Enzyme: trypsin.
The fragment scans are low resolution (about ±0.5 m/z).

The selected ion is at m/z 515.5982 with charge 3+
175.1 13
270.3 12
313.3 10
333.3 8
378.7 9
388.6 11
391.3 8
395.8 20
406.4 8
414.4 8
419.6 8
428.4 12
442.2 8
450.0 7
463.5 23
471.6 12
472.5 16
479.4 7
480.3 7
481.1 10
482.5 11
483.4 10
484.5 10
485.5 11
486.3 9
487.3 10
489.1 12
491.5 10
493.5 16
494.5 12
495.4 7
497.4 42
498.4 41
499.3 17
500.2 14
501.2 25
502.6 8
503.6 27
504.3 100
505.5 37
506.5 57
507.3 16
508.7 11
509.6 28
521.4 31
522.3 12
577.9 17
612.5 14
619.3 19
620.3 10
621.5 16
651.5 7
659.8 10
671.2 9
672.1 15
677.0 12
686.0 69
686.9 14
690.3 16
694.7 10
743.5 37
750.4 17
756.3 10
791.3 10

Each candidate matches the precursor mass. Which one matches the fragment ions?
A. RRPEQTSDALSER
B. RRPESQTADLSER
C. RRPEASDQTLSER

B, that is, RRPESQTADLSER.

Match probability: 99%
Fragment matches:
- 504.3: y4
- 686.0: b12^2
- 505.5: y4 13C
- 521.4: b9^2
- 619.3: y5
- 577.9: b10^2
- 690.3: y6
- 621.5: b11^2
- 175.1: y1
- 270.3: b4^2
- 428.4: b7^2
- 487.3: y4-17
- 791.3: y7
- 313.3: b2
- 620.3: y5 13C
- 391.3: y3